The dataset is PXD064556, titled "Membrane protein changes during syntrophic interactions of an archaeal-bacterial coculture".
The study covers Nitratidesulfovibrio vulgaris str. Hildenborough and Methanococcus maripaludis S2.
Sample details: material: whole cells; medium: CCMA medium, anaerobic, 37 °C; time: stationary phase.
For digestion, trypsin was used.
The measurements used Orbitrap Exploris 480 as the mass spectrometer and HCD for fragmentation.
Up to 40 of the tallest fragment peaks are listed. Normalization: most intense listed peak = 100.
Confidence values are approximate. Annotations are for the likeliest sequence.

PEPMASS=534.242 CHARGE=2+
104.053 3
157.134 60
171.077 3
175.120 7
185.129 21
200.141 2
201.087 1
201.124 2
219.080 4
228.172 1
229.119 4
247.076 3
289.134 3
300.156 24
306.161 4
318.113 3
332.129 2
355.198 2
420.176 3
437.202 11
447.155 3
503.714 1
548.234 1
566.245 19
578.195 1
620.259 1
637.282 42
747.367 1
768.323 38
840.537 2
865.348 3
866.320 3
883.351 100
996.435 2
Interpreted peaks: 175.12 is y1 +R, 306.16 is y2 +M, 437.20 is y3 +M, 566.25 is y4 +E, 637.28 is y5 +A, 768.32 is y6 +M, 883.35 is y7 +D, 996.44 is y8 +L, 185.13 is b2 +AL, 300.16 is b3 +D, 289.13 is y2-NH3, 420.18 is y3-NH3, 548.23 is y4-H2O, 620.26 is y5-NH3, 865.35 is y7-H2O, 866.32 is y7-NH3, 157.13 is a2, 201.09 is internal AE, 201.12 is internal LD-CO, 219.08 is internal DM-CO, 229.12 is internal LD, 247.08 is internal DM, 318.11 is internal DMA, 332.13 is internal MAE, 447.16 is internal DMAE, 104.05 is immonium M
Assignment: ALDMAEMMR
Confidence: 99%
Elemental formula: C42H74N12O14S3 | Share of listed intensity explained: 96% | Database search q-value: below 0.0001 | From protein: Fructose-1,6-bisphosphate aldolase/phosphatase (fbp, Q6M0F4) | Location: 323-331 | Observed mass: 1066.469 Da | Order taken from the database: none